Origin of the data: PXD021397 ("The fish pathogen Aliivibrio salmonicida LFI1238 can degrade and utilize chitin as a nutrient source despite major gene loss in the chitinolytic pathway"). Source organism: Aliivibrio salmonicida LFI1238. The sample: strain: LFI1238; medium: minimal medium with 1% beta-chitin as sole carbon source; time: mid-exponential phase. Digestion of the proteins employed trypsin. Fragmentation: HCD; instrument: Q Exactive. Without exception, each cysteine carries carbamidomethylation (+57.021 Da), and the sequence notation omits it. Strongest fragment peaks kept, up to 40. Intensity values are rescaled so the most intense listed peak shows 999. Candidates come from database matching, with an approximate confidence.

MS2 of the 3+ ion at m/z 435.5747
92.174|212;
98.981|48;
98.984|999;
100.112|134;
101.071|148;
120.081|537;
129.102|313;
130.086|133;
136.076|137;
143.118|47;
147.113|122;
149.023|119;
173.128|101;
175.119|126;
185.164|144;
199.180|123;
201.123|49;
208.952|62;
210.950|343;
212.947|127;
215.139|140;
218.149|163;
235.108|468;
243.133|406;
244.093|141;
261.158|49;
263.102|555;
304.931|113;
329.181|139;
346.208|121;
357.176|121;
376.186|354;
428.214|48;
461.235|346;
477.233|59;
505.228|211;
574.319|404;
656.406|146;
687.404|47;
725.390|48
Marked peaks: y1 = 147.113, y2 = 218.149, y3 = 346.208, y4 = 461.235, y5 = 574.319, y6 = 687.404, b2 = 263.102, b3 = 376.186, b4 = 505.228, y1-H2O = 129.102, y1-NH3 = 130.086, y2-NH3 = 201.123, y3-NH3 = 329.181, a2 = 235.108, a4 = 477.233, int(LE-CO) = 215.139, int(LE) = 243.133, int(DQ) = 244.093, int(FL) = 261.158, int(IDQ) = 357.176, int(IDQA) = 428.214, immonium Q = 101.071, immonium F = 120.081
Top candidate: DFLEIIIDQAK
Certainty: 99%
PTMs: none
Elemental formula: C60H97N13O19
Calculated monoisotopic mass: 1303.7024 Da
Precursor error: -0.1 ppm
Explained intensity: 63%
Protein match: Thiazole synthase (thiG, B6EGV5)
Position in protein: 168-178
Neutral mass: 1303.702 Da